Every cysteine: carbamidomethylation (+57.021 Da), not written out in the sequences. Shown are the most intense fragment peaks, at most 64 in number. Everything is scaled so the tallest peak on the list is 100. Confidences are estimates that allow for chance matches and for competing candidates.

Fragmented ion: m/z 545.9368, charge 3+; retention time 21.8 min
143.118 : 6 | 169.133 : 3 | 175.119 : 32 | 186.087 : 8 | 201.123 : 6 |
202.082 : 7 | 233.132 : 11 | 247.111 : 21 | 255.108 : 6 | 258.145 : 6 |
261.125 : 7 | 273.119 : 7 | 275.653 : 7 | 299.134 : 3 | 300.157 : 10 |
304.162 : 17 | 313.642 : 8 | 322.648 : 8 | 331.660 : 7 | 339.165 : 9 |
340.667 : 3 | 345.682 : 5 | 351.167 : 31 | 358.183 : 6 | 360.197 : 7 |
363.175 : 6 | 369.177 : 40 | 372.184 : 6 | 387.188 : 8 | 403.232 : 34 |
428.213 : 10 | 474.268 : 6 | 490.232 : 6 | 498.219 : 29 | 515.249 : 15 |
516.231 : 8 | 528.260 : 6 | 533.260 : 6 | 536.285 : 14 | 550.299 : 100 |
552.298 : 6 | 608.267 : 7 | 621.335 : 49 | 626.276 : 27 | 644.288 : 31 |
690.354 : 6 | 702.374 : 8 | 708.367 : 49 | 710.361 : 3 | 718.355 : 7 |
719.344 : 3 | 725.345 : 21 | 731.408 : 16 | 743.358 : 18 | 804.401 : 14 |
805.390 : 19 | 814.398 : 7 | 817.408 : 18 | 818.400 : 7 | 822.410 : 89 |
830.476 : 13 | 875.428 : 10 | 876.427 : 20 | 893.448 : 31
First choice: [+42.0106]-ESKEQVANSAFVER (firm, 99%)
Precursor mass error: -0.9 ppm | Neutral mass: 1634.789 Da | Residues the ladder does not order: E1-K3
Assignments: 175.12 = y1; 186.09 = AN internal; 202.08 = NS internal; 255.11 = ANS-H2O internal; 258.15 = KE internal; 273.12 = ANS internal; 275.65 = y4++; 304.16 = y2; 313.64 = b5-H2O++; 322.65 = b5++; 345.68 = y6-H2O++; 363.18 = b6-H2O++; 369.18 = b3-H2O; 372.18 = b6++; 387.19 = b3; 403.23 = y3; 428.21 = EQVA internal; 498.22 = b4-H2O; 516.23 = b4; 550.30 = y4; 621.34 = y5; 626.28 = b5-H2O; 644.29 = b5; 690.35 = y6-H2O; 708.37 = y6; 725.35 = b6-H2O; 743.36 = b6; 804.40 = y7-H2O; 805.39 = y7-NH3; 814.40 = b7; 818.40 = parent++; 822.41 = y7; 876.43 = y8-NH3; 893.45 = y8

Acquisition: In terms of species, the sample is from Homo sapiens. Recorded for this sample: run type: fraction series; strain: Jurkat; material: cell lysate; extract: ubiquitinated peptides (COFRADIC enrichment); method: Q Exactive. MS/MS fragmentation: HCD.